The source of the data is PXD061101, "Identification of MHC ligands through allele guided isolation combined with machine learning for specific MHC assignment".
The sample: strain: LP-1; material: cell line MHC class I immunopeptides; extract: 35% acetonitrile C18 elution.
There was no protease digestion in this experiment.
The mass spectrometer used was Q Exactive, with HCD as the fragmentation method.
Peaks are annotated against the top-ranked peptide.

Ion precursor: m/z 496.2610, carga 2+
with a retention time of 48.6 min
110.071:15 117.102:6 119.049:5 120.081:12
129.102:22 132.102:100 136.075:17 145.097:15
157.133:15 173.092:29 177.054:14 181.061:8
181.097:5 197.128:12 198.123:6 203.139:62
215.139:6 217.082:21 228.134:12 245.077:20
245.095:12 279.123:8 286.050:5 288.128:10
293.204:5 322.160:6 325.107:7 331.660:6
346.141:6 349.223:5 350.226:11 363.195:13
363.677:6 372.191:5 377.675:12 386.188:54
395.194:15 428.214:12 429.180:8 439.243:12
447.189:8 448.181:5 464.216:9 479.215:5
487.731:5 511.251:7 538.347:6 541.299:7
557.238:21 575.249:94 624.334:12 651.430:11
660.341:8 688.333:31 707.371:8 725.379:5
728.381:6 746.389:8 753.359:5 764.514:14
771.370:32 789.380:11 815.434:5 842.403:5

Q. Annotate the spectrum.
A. 132.102 = y1; 203.139 = y2; 575.249 = b5; 688.333 = b6; 789.380 = b7; 557.238 = b5-18; 771.370 = b7-18; 842.403 = b8-18; 215.139 = a2; 660.341 = a6

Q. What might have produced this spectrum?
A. ELNMSLTAL - fairly confident, 95%

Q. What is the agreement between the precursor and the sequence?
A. Taking 496.2601 as the calculated m/z, the error equals +1.9 ppm.

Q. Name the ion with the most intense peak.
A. The peak at m/z 132.102 belongs to y1, i.e. the last residue (L), charge 1+.